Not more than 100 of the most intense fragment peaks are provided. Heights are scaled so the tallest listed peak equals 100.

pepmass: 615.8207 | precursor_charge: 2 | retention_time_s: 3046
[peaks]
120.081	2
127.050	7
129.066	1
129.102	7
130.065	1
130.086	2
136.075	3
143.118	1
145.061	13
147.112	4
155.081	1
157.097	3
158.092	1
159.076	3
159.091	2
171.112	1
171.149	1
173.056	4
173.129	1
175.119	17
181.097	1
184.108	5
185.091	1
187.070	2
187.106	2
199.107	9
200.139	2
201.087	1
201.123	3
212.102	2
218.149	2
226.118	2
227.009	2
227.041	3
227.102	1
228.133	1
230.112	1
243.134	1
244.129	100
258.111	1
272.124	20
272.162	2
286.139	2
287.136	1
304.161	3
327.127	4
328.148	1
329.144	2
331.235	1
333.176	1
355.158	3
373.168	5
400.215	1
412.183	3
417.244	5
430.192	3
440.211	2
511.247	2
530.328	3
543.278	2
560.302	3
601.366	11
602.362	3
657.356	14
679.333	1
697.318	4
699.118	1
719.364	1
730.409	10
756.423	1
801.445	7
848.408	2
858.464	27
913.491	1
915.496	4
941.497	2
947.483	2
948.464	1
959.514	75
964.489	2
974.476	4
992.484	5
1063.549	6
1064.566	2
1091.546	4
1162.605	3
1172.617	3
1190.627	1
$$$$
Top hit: [Carbamidomethyl]-DVTGAEALLER - medium; alternatively D[Carbamidomethyl]VTGAEALLER - very low
Localization is not certain.
Marked peaks (best match):
175.119: y1
304.161: y2
417.244: y3
530.328: y4
601.366: y5
730.409: y6
801.445: y7
858.464: y8
959.514: y9
173.056: b1
272.124: b2
373.168: b3
430.192: b4
158.092: y1-NH3
287.136: y2-NH3
400.215: y3-NH3
941.497: y9-H2O
355.158: b3-H2O
412.183: b4-H2O
145.061: a1
244.129: a2
129.066: int. GA
159.076: int. TG
173.129: int. VT-CO
201.087: int. AE
201.123: int. VT
212.102: int. TGA-H2O
230.112: int. TGA
243.134: int. LE
329.144: int. GAEA

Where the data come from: organism=Homo sapiens. Digested with trypsin. Recorded with HCD fragmentation (instrument: Orbitrap Exploris 480).